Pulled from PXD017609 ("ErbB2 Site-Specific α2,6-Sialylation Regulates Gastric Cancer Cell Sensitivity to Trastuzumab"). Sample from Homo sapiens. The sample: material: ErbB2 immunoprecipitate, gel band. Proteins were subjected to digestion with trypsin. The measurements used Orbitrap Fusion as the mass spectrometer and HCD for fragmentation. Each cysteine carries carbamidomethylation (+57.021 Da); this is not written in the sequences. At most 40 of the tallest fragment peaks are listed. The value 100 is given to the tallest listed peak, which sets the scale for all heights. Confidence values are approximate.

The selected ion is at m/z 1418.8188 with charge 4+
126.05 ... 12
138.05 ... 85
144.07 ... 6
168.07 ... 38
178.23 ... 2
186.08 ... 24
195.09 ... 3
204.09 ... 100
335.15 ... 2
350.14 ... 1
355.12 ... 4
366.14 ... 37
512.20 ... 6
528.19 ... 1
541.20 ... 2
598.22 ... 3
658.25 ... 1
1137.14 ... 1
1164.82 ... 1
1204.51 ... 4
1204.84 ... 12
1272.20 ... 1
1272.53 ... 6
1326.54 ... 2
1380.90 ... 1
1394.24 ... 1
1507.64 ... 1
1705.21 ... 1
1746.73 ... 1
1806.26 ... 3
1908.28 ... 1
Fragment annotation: -
Match: unidentified